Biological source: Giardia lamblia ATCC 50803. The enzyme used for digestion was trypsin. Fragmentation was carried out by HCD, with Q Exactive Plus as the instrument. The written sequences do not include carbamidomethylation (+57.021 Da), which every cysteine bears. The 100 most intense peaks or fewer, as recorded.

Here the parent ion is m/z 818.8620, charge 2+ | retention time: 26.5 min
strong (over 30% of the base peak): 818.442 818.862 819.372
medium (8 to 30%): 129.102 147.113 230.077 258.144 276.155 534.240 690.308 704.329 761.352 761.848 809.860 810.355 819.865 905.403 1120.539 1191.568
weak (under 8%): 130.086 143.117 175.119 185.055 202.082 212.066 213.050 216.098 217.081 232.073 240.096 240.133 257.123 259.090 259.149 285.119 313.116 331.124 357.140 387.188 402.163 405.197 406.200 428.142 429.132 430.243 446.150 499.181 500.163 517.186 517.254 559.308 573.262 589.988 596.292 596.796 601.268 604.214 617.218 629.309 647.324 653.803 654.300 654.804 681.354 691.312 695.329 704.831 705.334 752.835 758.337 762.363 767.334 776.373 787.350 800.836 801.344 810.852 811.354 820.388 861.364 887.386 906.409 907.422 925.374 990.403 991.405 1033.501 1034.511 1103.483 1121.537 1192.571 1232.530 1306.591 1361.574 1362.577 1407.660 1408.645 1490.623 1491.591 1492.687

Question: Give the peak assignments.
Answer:
y1: 147.113
y2: 276.155
y3: 405.197
y4: 534.240
y5: 647.324
y6: 776.373
y7: 905.403
y8: 1033.501
y8 2+: 517.254
y9: 1120.539
y10: 1191.568
y10 2+: 596.292
y11: 1306.591
y11 2+: 653.803
y12: 1407.660
y12 2+: 704.329
y13 2+: 761.352
b2: 230.077
b3: 331.124
b4: 446.150
b5: 517.186
b6: 604.214
b8: 861.364
b9: 990.403
b10: 1103.483
b11: 1232.530
b12: 1361.574
b13: 1490.623
y1-H2O: 129.102
y1-NH3: 130.086
y2-H2O: 258.144
y3-H2O: 387.188
y5-H2O: 629.309
y7-H2O: 887.386
y12-H2O 2+: 695.329
y13-NH3 2+: 752.835
b2-H2O: 212.066
b2-NH3: 213.050
b3-H2O: 313.116
b4-H2O: 428.142
b4-NH3: 429.132
b5-H2O: 499.181
b5-NH3: 500.163
a2: 202.082
prec-H2O 2+: 809.860
prec-NH3 2+: 810.355
prec 2+: 818.862
internal NT: 216.098
internal TD: 217.081
internal EE: 259.090
internal NTDA: 402.163
y2-H2O isotope: 259.149
y3 isotope: 406.200
y10 2+ isotope: 596.796
y11 2+ isotope: 654.300
y11 2+ 2nd isotope: 654.804
y12 2+ isotope: 704.831
y12 2+ 2nd isotope: 705.334
y13 2+ isotope: 761.848
prec-NH3 2+ isotope: 810.852
prec-NH3 2+ 2nd isotope: 811.354
y7 isotope: 906.409
b9 isotope: 991.405
y8 isotope: 1034.511
y9 isotope: 1121.537
y10 isotope: 1192.571
b12 isotope: 1362.577

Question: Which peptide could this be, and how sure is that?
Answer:
  DNTDASKEEIEEEK (prob. 99%)

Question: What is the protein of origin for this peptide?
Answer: Bip (GL50803_0017121, A0A644F4P9, Giardia intestinalis), residues 613 to 626.

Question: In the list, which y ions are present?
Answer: y1, y2, y3, y4, y5, y6, y7, y8, y9, y10, y11, y12 and y13.